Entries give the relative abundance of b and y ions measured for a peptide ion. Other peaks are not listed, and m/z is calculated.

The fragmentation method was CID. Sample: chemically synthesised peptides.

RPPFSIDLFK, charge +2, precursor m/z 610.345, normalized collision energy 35
254.161 = 6.0 b(2)
294.181 = 19.0 y(2)
407.265 = 51.0 y(3)
463.758 = 12.0 b(8)^2
498.282 = 2.0 b(4)
522.292 = 6.0 y(4)
532.295 = 5.0 y(9)^2
537.293 = 9.0 b(9)^2
585.314 = 3.0 b(5)
635.376 = 1.0 y(5)
698.398 = 5.0 b(6)
722.408 = 2.0 y(6)
813.425 = 100.0 b(7)
869.477 = 1.0 y(7)
926.509 = 54.0 b(8)
966.529 = 6.0 y(8)
1063.582 = 19.0 y(9)
1073.578 = 46.0 b(9)

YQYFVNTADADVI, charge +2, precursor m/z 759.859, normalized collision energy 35
231.170 = 3.3 y(2)
292.129 = 8.3 b(2)
346.197 = 5.0 y(3)
417.234 = 5.0 y(4)
455.193 = 11.7 b(3)
532.261 = 23.3 y(5)
602.261 = 16.7 b(4)
603.298 = 20.0 y(6)
701.329 = 100.0 b(5)
704.346 = 33.3 y(7)
815.372 = 25.0 b(6)
818.389 = 53.3 y(8)
916.420 = 13.3 b(7)
917.457 = 21.7 y(9)
987.457 = 33.3 b(8)
1064.526 = 11.7 y(10)
1102.484 = 13.3 b(9)
1173.521 = 15.0 b(10)
1288.548 = 85.0 b(11)
1387.616 = 6.7 b(12)

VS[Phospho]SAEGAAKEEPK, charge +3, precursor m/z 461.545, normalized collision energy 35
147.113 = 3.0 y(1)
244.166 = 100.0 y(2)
267.074 = 12.0 b(2)
315.676 = 1.0 y(5)^2
351.195 = 3.0 y(6)^2
373.208 = 4.0 y(3)
386.714 = 5.0 y(7)^2
415.224 = 40.0 y(8)^2
425.143 = 2.0 b(4)
441.192 = 4.0 b(9)^2
479.746 = 12.0 y(9)^2
502.251 = 5.0 y(4)
505.713 = 5.0 b(10)^2
515.264 = 21.0 y(10)^2
554.186 = 5.0 b(5)
558.780 = 85.0 y(11)^2
570.234 = 52.0 b(11)^2
611.207 = 2.0 b(6)
618.761 = 2.0 b(12)^2
630.346 = 3.0 y(5)
642.279 = 92.0 y(12)^2
701.383 = 5.0 y(6)
753.281 = 1.0 b(8)
829.441 = 2.0 y(8)

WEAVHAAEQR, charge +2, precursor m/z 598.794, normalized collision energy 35
303.178 = 30.0 y(2)
316.129 = 21.0 b(2)
356.180 = 19.0 y(6)^2
387.166 = 35.0 b(3)
405.714 = 4.0 y(7)^2
432.220 = 9.0 y(3)
441.233 = 52.0 y(8)^2
486.235 = 10.0 b(4)
503.257 = 26.0 y(4)
505.754 = 10.0 y(9)^2
574.294 = 49.0 y(5)
623.294 = 19.0 b(5)
694.331 = 18.0 b(6)
711.353 = 100.0 y(6)
765.368 = 7.0 b(7)
810.422 = 26.0 y(7)
881.459 = 43.0 y(8)
894.410 = 30.0 b(8)
1010.501 = 3.0 y(9)
1022.469 = 4.0 b(9)

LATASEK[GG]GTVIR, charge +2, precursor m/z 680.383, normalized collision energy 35
286.176 = 10.0 b(3)
288.203 = 23.0 y(2)
357.213 = 6.0 b(4)
387.271 = 22.0 y(3)
394.243 = 2.0 y(6)^2
408.217 = 5.0 b(7)^2
436.727 = 1.0 b(8)^2
444.245 = 3.0 b(5)
458.764 = 4.0 y(7)^2
487.251 = 3.0 b(9)^2
488.319 = 18.0 y(4)
502.280 = 31.0 y(8)^2
536.785 = 12.0 b(10)^2
537.799 = 23.0 y(9)^2
545.341 = 89.0 y(5)
573.288 = 11.0 b(6)
588.323 = 100.0 y(10)^2
593.327 = 2.0 b(11)^2
623.841 = 65.0 y(11)^2
787.478 = 50.0 y(6)
815.426 = 40.0 b(7)
872.447 = 11.0 b(8)
916.521 = 35.0 y(7)
973.495 = 11.0 b(9)
1003.553 = 80.0 y(8)
1072.563 = 22.0 b(10)
1074.590 = 22.0 y(9)
1175.638 = 10.0 y(10)
1185.647 = 24.0 b(11)

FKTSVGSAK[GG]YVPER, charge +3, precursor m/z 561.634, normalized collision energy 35
175.119 = 4.0 y(1)
201.111 = 2.0 y(3)^2
276.171 = 12.0 b(2)
332.177 = 1.0 y(5)^2
377.218 = 3.0 b(3)
401.214 = 100.0 y(3)
453.246 = 15.0 y(6)^2
464.250 = 3.0 b(4)
488.764 = 11.0 y(7)^2
500.283 = 32.0 y(4)
510.777 = 39.0 b(9)^2
532.280 = 7.0 y(8)^2
592.309 = 22.0 b(10)^2
610.325 = 3.0 y(10)^2
620.340 = 5.0 b(6)
641.843 = 82.0 b(11)^2
653.841 = 7.0 y(11)^2
663.346 = 62.0 y(5)
690.370 = 3.0 b(12)^2
704.365 = 53.0 y(12)^2
707.372 = 8.0 b(7)
754.891 = 9.0 b(13)^2
768.412 = 3.0 y(13)^2
778.409 = 10.0 b(8)
905.484 = 4.0 y(6)
976.521 = 1.0 y(7)
1020.547 = 2.0 b(9)
1282.679 = 1.0 b(11)

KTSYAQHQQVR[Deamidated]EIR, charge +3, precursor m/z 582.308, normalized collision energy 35
175.119 = 2.0 y(1)
230.150 = 1.0 b(2)
288.203 = 28.0 y(2)
408.704 = 3.0 b(7)^2
417.246 = 11.0 y(3)
465.262 = 4.0 y(7)^2
472.733 = 11.0 b(8)^2
480.245 = 2.0 b(4)
533.791 = 5.0 y(8)^2
536.762 = 9.0 b(9)^2
551.282 = 5.0 b(5)
574.331 = 8.0 y(4)
586.296 = 1.0 b(10)^2
597.821 = 1.0 y(9)^2
633.339 = 5.0 y(10)^2
673.399 = 5.0 y(5)
679.341 = 3.0 b(6)
714.871 = 5.0 y(11)^2
729.360 = 13.0 b(12)^2
758.387 = 39.0 y(12)^2
785.902 = 2.0 b(13)^2
801.458 = 13.0 y(6)
808.911 = 100.0 y(13)^2
816.400 = 11.0 b(7)
929.516 = 4.0 y(7)
944.458 = 1.0 b(8)
1066.575 = 1.0 y(8)

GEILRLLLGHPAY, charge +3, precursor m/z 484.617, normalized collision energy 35
182.081 = 2.0 y(1)
187.071 = 7.0 b(2)
272.629 = 1.0 y(5)^2
300.155 = 4.0 b(3)
329.171 = 7.0 y(6)^2
341.716 = 7.0 b(6)^2
350.171 = 4.0 y(3)
398.258 = 70.0 b(7)^2
413.239 = 2.0 b(4)
442.255 = 2.0 y(8)^2
454.800 = 32.0 b(8)^2
520.306 = 8.0 y(9)^2
544.251 = 32.0 y(5)
551.840 = 6.0 b(10)^2
569.341 = 5.0 b(5)
576.848 = 29.0 y(10)^2
633.390 = 100.0 y(11)^2
635.885 = 18.0 b(12)^2
657.336 = 53.0 y(6)
682.425 = 10.0 b(6)
770.420 = 2.0 y(7)
795.509 = 7.0 b(7)

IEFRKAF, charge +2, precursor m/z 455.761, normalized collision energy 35
166.086 = 15.0 y(1)
237.123 = 13.0 y(2)
243.134 = 33.0 b(2)
261.163 = 6.0 y(4)^2
334.698 = 69.0 y(5)^2
337.703 = 3.0 b(5)^2
365.218 = 18.0 y(3)
373.221 = 82.0 b(6)^2
390.202 = 27.0 b(3)
399.219 = 44.0 y(6)^2
521.319 = 11.0 y(4)
546.303 = 6.0 b(4)
668.388 = 100.0 y(5)
674.398 = 22.0 b(5)
745.436 = 14.0 b(6)
797.430 = 21.0 y(6)